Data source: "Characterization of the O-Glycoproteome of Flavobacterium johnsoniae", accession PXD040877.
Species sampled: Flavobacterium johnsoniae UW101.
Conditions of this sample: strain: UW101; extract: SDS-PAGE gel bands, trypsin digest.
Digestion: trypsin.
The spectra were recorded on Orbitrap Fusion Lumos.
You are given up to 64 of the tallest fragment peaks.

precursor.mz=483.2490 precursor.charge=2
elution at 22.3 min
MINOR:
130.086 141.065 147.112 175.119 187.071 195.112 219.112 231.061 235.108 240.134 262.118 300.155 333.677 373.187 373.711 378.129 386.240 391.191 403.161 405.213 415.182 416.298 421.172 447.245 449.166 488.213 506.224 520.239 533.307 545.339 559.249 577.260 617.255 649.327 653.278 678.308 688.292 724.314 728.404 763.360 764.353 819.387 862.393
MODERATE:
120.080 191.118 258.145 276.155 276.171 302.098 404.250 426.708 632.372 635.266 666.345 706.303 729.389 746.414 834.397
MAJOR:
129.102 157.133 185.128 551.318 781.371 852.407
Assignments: y1 +K at 147.112, y2 +E at 276.155, y3 +K at 404.250, y4 +F at 551.318, y5 +D at 666.345, y5^2+ at 333.677, y6 +D at 781.371, y6^2+ at 391.191, y7 +A at 852.407, y7^2+ at 426.708, b2 +LA at 185.128, b3 +D at 300.155, b4 +D at 415.182, b7 +FKE at 819.387, y1-H2O at 129.102, y1-NH3 at 130.086, y2-H2O at 258.145, y3-H2O at 386.240, y4-H2O at 533.307, y6-H2O at 763.360, y7-H2O at 834.397, a2 at 157.133, internal-AD at 187.071, internal-DD at 231.061, internal-FK at 276.171, internal-ADD at 302.098, internal-DDF at 378.129, internal-FKE at 405.213, internal-ADDF at 449.166, internal-DDFK at 506.224, internal-DFKE at 520.239, Imm-F at 120.080
Top hit: LADDFKEK
Match confidence: 99%
Modified residues: none | Elemental formula: C43H68N10O15 | Monoisotopic mass: 964.4866 Da | Backbone bonds with an ion: 7 of 7 | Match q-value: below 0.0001 | Protein match: Cell division protein FtsX (ftsX, A5FMG4) | Species: Flavobacterium johnsoniae | Residues the ladder does not order: none
Further peaks fit a co-eluting peptide: AFNSELKR/2 at m/z 482.76, with y1 at 175.119, b2 at 219.112, y3 at 416.298, y4 at 545.339, y5 at 632.372, y6 at 746.414